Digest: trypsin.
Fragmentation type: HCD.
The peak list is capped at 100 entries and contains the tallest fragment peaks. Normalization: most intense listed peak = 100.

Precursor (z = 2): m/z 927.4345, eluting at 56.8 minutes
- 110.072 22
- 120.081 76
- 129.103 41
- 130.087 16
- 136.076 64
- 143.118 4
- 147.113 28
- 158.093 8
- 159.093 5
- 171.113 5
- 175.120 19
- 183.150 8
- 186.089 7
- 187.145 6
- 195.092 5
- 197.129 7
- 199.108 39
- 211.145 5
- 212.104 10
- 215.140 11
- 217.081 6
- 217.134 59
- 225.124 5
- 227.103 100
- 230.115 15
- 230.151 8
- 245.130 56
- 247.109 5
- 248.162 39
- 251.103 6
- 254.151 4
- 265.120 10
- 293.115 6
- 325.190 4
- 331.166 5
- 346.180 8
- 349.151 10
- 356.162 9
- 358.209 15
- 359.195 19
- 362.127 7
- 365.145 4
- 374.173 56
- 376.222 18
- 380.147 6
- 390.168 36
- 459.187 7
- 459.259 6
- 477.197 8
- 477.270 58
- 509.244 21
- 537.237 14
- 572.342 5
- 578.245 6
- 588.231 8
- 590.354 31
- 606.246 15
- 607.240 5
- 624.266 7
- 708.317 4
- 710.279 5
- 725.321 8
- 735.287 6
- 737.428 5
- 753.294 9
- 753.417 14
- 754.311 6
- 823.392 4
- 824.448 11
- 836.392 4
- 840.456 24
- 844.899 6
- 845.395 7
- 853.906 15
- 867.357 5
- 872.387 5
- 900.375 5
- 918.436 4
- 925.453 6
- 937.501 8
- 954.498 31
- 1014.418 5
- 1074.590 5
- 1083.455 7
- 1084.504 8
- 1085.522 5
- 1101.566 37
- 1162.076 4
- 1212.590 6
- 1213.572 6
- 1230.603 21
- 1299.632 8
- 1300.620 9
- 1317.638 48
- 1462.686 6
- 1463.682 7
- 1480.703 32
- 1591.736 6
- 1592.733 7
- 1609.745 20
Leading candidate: FPEYSEFNSYLTQTK (confidence 0.99)
Mods: none
Chemical formula: C86H120N18O28
Calculated mass: 1852.8519 Da
Share of listed intensity explained: 84%
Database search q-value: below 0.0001
Precursor neutral mass: 1852.854 Da
Order not shown by the fragments: none
Marked peaks:
immonium F 120.081
y1-H2O 129.103
y1-NH3 130.087
immonium Y 136.076
y1 147.113
internal LT-CO 187.145
internal LT-H2O 197.129
internal PE-CO 199.108
internal TQ-H2O 212.104
internal LT 215.140
internal SE 217.081
a2 217.134
internal PE 227.103
internal TQ 230.115
y2-H2O 230.151
b2 245.130
y2 248.162
internal YS 251.103
internal EY-CO 265.120
internal EY 293.115
a3 346.180
internal FNS 349.151
b3-H2O 356.162
y3-H2O 358.209
y3-NH3 359.195
internal NSY 365.145
b3 374.173
y3 376.222
internal EYS 380.147
internal PEY 390.168
y4-H2O 459.259
internal PEYS 477.197
y4 477.270
a4 509.244
b4 537.237
y5-H2O 572.342
y5 590.354
internal PEYSE 606.246
b5 624.266
y6 753.417
y7 840.456
y14-H2O^2 844.899
y14-NH3^2 845.395
y14^2 853.906
a7 872.387
b7 900.375
parent-H2O^2 918.436
y8 954.498
b8 1014.418
b9-H2O 1083.455
y9 1101.566
y10-H2O 1212.590
y10-NH3 1213.572
y10 1230.603
y11-H2O 1299.632
y11-NH3 1300.620
y11 1317.638
y12-H2O 1462.686
y12-NH3 1463.682
y12 1480.703
y13-H2O 1591.736
y13-NH3 1592.733
y13 1609.745